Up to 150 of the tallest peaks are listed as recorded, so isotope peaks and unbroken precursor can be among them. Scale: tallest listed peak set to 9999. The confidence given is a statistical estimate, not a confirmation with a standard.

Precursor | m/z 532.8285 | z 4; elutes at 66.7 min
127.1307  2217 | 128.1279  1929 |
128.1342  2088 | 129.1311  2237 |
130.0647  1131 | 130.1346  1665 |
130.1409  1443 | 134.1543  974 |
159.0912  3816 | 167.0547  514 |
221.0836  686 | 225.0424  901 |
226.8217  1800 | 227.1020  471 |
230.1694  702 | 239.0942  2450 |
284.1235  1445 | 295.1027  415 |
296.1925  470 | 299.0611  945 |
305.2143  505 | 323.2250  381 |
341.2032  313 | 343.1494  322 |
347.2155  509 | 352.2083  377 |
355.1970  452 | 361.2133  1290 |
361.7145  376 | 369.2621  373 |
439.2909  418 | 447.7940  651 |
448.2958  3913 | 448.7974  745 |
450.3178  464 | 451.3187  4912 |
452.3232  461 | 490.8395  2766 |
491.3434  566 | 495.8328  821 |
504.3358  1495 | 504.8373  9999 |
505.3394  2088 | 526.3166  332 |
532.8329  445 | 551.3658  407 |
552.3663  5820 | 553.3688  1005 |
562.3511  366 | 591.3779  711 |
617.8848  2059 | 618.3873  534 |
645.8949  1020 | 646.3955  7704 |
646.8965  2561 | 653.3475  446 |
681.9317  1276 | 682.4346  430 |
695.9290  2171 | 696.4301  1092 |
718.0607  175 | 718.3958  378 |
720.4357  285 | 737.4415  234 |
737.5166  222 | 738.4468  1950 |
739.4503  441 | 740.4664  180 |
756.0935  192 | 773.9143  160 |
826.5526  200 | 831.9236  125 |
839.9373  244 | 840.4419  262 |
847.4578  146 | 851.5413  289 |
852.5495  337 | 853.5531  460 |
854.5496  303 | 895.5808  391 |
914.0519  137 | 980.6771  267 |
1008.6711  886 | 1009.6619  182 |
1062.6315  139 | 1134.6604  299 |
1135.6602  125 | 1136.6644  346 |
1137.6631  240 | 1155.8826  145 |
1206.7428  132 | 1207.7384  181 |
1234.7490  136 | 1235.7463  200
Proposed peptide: [TMTpro]-K[TMTpro]ASIPEGVWTK[TMTpro], very strong, 99%
Modified residues: a TMTpro tag on the N-terminus, a TMTpro tag on K1 and a TMTpro tag on K11; Theoretical neutral mass: 2127.2874 Da; Precursor error: -1.2 ppm; Explained intensity: 71%; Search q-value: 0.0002; Measured neutral mass: 2127.285 Da; Residues the ladder does not order: A2-S3, P5-E6
Ion assignments: {"127.1307": "reporter ion", "128.1279": "reporter ion", "128.1342": "reporter ion", "129.1311": "reporter ion", "130.1346": "reporter ion", "130.1409": "reporter ion", "134.1543": "reporter ion", "159.0912": "immonium W", "227.1020": "int(PE)", "284.1235": "int(PEG)", "305.2143": "tag ion", "361.2133": "y3-NH3++", "361.7145": "y3-NH3++ 13C", "369.2621": "b1++", "439.2909": "b3-H2O++", "448.2958": "b3++", "448.7974": "b3++ 13C", "451.3187": "y1+", "452.3232": "y1+ 13C", "495.8328": "b4-H2O++", "504.8373": "b4++", "505.3394": "b4++ 13C", "552.3663": "y2+", "553.3688": "y2+ 13C", "617.8848": "b6++", "618.3873": "b6++ 13C", "646.3955": "b7++", "646.8965": "b7++ 13C", "695.9290": "b8++", "696.4301": "b8++ 13C", "720.4357": "y3-H2O+", "737.5166": "b1+", "738.4468": "y3+", "739.4503": "y3+ 13C", "895.5808": "b3+", "980.6771": "a4+", "1008.6711": "b4+"}

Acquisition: Digestion was done with trypsin. The instrument used was Orbitrap Fusion Lumos.